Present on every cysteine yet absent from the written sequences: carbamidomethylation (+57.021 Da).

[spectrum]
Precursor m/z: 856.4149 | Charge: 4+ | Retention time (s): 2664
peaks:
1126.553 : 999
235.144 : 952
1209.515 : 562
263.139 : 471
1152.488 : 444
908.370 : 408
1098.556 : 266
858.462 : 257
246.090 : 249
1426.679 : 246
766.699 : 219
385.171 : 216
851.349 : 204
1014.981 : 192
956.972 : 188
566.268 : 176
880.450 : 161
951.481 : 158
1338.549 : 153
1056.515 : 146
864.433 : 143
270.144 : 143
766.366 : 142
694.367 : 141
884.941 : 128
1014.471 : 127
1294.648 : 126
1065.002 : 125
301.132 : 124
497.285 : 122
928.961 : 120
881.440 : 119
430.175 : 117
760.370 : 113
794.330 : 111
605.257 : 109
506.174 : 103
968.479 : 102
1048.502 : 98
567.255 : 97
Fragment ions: 235.144 is a2; 263.139 is b2; 270.144 is internal PAT; 385.171 is internal PATD; 566.268 is y4; 694.367 is y5; 766.366 is y21^3; 766.699 is y21^3 iso1; 880.450 is y6; 884.941 is y15^2; 951.481 is y7; 956.972 is y17^2; 968.479 is b8; 1014.471 is y18^2; 1014.981 is y18^2 iso1; 1065.002 is y19^2; 1098.556 is a10; 1126.553 is b10; 1294.648 is b12; 1426.679 is y11
Best match: YVLTGRYDSAPATDGSGTALGW(diox)TVAWKNNYR
Match confidence: unlikely
Measured neutral mass: 3421.630 Da

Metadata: The sample was taken from Homo sapiens. Experimental condition: strain: M9-ENL1; material: cell lysate; extract: neutravidin pull-down with biotinylated micheliolide probe. Proteins were cut into peptides with trypsin. The peptide ions were fragmented by HCD; the mass spectrometer was Q Exactive Plus.